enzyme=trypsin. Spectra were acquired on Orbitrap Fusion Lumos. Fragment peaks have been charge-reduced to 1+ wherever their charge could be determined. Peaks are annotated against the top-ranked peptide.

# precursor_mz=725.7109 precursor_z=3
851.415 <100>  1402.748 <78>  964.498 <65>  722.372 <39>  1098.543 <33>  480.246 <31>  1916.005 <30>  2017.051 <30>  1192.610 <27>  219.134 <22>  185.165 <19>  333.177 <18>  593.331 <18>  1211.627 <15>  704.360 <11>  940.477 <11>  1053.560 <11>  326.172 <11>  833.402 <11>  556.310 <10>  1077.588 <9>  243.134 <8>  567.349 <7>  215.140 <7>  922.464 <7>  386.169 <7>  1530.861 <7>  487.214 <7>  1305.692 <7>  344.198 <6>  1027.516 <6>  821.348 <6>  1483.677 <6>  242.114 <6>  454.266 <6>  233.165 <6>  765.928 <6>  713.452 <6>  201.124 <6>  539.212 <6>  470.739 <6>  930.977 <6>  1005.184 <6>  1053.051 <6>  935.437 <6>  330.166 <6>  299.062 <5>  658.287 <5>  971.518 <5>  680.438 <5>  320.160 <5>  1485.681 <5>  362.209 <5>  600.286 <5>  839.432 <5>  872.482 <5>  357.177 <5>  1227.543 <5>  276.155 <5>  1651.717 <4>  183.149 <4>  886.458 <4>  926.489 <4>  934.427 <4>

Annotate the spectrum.
276.155 y2 +EK; 333.177 y3 +G; 480.246 y4 +F; 593.331 y5 +I; 722.372 y6 +E; 851.415 y7 +E; 964.498 y8 +L; 1077.588 y9 +I; 1192.610 y10 +D; 1305.692 y11 +I; 1402.748 y12 +P; 765.928 y13^2 +K; 872.482 y15^2 +NV; 1916.005 y17 +GD; 2017.051 y18 +T; 1098.543 b11; 1211.627 b12 +I; 704.360 y6-H2O; 833.402 y7-H2O; 242.114 b3-H2O; 839.432 b16-H2O^2; 215.140 LE-CO internal; 243.134 LE internal; 326.172 PID internal; 386.169 GDNV internal; 454.266 KPID internal

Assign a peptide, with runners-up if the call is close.
1. ASTGDNVKPIDILEEIFGEK, 99%

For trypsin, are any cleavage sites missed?
Zero missed sites.